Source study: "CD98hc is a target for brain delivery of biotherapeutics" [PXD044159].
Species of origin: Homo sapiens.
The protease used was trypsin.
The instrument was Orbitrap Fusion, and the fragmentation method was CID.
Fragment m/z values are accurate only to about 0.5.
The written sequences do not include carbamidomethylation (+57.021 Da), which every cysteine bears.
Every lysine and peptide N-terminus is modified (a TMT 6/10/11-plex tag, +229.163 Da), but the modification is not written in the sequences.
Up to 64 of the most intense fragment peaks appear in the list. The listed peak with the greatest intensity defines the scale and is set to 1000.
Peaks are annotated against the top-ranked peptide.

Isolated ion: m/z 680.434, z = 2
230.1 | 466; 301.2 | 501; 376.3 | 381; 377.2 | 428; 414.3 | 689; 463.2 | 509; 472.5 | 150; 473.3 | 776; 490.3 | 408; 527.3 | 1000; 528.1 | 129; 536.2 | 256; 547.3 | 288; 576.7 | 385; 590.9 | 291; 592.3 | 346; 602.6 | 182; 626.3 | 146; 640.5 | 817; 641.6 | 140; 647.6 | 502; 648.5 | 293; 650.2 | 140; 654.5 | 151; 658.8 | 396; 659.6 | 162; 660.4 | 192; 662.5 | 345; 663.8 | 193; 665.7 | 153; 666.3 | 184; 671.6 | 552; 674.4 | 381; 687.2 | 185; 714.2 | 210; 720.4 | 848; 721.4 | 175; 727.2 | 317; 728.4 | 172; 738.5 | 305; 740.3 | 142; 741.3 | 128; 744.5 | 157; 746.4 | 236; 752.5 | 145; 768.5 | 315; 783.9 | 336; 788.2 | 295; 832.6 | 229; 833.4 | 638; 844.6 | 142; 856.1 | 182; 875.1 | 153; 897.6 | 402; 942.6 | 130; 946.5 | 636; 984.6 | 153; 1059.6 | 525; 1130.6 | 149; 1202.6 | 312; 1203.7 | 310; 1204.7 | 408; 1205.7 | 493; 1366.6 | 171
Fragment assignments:
| m/z | ion |
|---|---|
| 301.2 | b1 |
| 376.3 | y1 |
| 414.3 | b2 |
| 463.2 | y2 |
| 527.3 | b3 |
| 528.1 | b3 M+1 |
| 592.3 | y3 |
| 640.5 | b4 |
| 641.6 | b4 M+1 |
| 671.6 | p-H2O++ |
| 720.4 | y4 |
| 721.4 | y4 M+1 |
| 768.5 | b5 |
| 833.4 | y5 |
| 897.6 | b6 |
| 946.5 | y6 |
| 984.6 | b7 |
| 1059.6 | y7 |
Best candidate: ALLIQESK
Match confidence: 0.99
Theoretical neutral mass: 1358.8539 Da
Intensity explained: 42%
Bonds covered: 7 of 7
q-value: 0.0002
Protein: E3 ubiquitin-protein ligase UBR3 (UBR3, Q6ZT12)
Residues whose order the peaks leave open: none